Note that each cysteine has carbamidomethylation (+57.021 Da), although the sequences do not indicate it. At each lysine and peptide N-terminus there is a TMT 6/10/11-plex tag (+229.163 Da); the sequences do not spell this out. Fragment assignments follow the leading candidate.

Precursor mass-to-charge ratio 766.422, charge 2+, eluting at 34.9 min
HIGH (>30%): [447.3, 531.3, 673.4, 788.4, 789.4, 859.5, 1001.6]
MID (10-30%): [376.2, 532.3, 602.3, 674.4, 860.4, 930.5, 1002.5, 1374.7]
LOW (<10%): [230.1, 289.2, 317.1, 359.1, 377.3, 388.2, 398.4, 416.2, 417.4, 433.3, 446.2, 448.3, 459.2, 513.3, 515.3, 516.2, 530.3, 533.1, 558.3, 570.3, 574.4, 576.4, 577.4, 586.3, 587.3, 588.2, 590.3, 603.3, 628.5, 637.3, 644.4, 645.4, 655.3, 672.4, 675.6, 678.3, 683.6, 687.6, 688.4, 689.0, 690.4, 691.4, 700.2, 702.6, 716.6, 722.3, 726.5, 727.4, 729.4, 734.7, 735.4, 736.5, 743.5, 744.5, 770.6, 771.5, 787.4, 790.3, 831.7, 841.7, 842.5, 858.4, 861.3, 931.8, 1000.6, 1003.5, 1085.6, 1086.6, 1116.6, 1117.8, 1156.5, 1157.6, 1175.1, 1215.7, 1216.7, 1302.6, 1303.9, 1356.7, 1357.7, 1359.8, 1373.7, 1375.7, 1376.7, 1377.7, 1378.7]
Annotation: y1 +K = 376.2; y2 +A = 447.3; y3 +E = 576.4; y5 +AP = 744.5; y6 +D = 859.5; y7 +A = 930.5; y8 +A = 1001.6; y9 +D = 1116.6; y10 +V = 1215.7; b1 +S = 317.1; b2 +V = 416.2; b3 +D = 531.3; b4 +A = 602.3; b6 +AD = 788.4; b9 +APE = 1085.6; b10 +A = 1156.5; y3-18 = 558.3; y5-18 = 726.5; b2-18 = 398.4; b3-18 = 513.3; a1 = 289.2; a2 = 388.2; a5 = 645.4; y4 or b5 = 673.4; y1 isotope = 377.3; b2 isotope = 417.4; y2 isotope = 448.3; b3 isotope = 532.3; y3 isotope = 577.4; b4 isotope = 603.3; b6 isotope = 789.4; y6 isotope = 860.4; y8 isotope = 1002.5; b9 isotope = 1086.6; y10 isotope = 1216.7
Best candidate: SVDAADAPEAK
Reliability: 99%
Modified residues: only the fixed ones; Chemical formula: C60[13C]8H112N14[15N]2O23; Share of listed intensity explained: 74%; Bond coverage: 9 of 10; Source protein: SHOCT domain-containing protein (PECAL_4P20870, A0A8J2X1G6); Species: Pelagomonas calceolata; Precursor neutral mass: 1530.829 Da

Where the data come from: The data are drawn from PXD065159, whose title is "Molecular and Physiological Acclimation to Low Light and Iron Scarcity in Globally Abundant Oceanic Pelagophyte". The sample is from Pelagomonas calceolata. The study examines how the marine pelagophyte Pelagomonas calceolata acclimates to combined iron and light limitation. Cultures grown at high or low light and iron replete, deplete, or iron-resupplied were sampled at day and night for TMT-labelled proteomics, pooled into five TMT 10-plex sets with internal reference channels and fractionated by high-pH chromatography. Sample details: strain: CCMP1756; material: cells; medium: Aquil synthetic seawater; mixed conditions: iron replete, deplete and resupply at high and low light, day and night, plus pooled reference; fraction: 9. The enzyme used for digestion was trypsin. Instrument and fragmentation method: LTQ Orbitrap Velos, CID. Low-resolution MS/MS; allow 0.5 m/z on fragment masses.